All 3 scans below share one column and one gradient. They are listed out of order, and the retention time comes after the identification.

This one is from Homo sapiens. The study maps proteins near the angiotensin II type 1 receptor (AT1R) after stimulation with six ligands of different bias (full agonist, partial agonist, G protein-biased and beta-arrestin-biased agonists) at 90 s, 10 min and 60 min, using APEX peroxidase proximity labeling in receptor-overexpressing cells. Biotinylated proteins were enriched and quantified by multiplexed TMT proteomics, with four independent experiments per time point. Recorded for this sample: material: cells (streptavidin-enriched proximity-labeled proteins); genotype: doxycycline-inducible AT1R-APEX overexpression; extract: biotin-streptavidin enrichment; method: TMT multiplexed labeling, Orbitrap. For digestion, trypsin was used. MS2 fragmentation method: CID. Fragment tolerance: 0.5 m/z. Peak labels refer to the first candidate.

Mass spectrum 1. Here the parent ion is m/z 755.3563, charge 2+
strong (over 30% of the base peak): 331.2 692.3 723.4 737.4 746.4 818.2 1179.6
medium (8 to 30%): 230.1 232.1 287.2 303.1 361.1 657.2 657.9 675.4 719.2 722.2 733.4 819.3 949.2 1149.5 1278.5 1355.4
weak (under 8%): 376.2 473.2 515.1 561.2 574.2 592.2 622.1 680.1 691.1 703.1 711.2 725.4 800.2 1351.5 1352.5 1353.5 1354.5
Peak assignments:
mz,ion
232.1,y2
303.1,a1
331.2,b1
361.1,y3
473.2,y4-NH3
515.1,b3
561.2,y5
675.4,a5
692.3,y6
703.1,b5
746.4,prec-H2O^2+
800.2,b6-H2O
818.2,b6
819.3,b6 13C
949.2,b7
1149.5,b9
1179.6,y11
1278.5,b10
Call: (tmt)-TPSTSDMAEEGR
ID confidence: 99%
RT: 11.6 min

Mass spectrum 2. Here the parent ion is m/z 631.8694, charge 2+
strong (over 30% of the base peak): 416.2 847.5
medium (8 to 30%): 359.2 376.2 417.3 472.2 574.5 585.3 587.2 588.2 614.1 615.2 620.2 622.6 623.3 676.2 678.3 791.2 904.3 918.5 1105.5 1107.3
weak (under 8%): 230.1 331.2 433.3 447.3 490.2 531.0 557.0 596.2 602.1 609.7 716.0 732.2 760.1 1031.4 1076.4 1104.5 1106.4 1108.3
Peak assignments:
mz,ion
331.2,a1
359.2,b1
416.2,y4
417.3,y4 13C
472.2,b2
585.3,b3
622.6,prec-H2O^2+
678.3,y6
732.2,b4
791.2,y7
847.5,b5
904.3,y8
918.5,b6
1031.4,b7
Call: (tmt)-ELLFDAIGR
ID confidence: 99%
RT: 62.7 min

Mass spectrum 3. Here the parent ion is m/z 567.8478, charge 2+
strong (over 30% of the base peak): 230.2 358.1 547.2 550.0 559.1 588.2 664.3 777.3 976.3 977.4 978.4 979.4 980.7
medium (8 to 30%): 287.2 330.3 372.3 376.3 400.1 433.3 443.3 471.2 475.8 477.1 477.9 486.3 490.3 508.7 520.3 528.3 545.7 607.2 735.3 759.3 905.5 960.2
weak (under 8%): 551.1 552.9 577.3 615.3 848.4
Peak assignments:
mz,ion
287.2,b1
358.1,y1-H2O
372.3,a2
376.3,y1
400.1,b2
433.3,y2
520.3,y3
528.3,b3
559.1,prec-H2O^2+
607.2,y4
615.3,b4
735.3,y5
759.3,b6
848.4,y6
Call: (tmt)-GIQSSGK(tmt)
ID confidence: 98%
RT: 11.2 min